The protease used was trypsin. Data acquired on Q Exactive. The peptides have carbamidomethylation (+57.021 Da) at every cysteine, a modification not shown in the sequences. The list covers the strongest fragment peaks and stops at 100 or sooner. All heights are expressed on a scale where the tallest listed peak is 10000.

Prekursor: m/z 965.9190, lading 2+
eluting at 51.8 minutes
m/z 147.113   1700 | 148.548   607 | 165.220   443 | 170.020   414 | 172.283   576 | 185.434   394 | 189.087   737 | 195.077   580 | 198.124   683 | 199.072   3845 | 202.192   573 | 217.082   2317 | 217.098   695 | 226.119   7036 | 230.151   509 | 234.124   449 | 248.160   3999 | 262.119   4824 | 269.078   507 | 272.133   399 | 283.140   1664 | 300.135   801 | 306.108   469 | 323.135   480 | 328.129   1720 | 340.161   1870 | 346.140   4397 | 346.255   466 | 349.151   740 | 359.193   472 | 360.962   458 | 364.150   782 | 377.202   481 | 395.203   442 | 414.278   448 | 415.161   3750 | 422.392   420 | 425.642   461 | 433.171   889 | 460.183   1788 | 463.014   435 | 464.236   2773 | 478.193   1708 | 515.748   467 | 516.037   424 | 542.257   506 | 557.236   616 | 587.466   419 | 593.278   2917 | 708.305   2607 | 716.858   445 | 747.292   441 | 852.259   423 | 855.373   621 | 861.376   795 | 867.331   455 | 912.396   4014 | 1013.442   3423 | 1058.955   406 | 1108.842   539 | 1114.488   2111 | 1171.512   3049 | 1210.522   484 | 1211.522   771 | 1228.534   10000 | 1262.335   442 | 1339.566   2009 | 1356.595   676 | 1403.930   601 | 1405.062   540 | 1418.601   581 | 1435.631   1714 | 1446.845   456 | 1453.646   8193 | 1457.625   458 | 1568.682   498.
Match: ESFNPQGGTTGFDESETK (0.99)
Modifications: none; Molecular formula: C81H119N21O34; Calculated monoisotopic mass: 1929.8228 Da; Error: +0.3 ppm; Share of listed intensity explained: 77%; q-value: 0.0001; Residues whose order the peaks leave open: E1-S2
Peak identities: y1 at 147.11, a2 at 189.09, int. PQ-CO at 198.12, b2-H2O at 199.07, b2 at 217.08, int. PQ at 226.12, y2-H2O at 230.15, int. FN-CO at 234.12, y2 at 248.16, int. FN at 262.12, int. PQG at 283.14, int. NPQ at 340.16, b3-H2O at 346.14, int. SFN at 349.15, y3-H2O at 359.19, b3 at 364.15, y3 at 377.20, b4-H2O at 460.18, y4 at 464.24, b4 at 478.19, int. PQGGTT at 542.26, b5-H2O at 557.24, y5 at 593.28, y6 at 708.31, y7 at 855.37, y8 at 912.40, y9 at 1013.44, y10 at 1114.49, y11 at 1171.51, y12-H2O at 1210.52, y12 at 1228.53, y13-NH3 at 1339.57, y13 at 1356.60, y14-H2O at 1435.63, y14 at 1453.65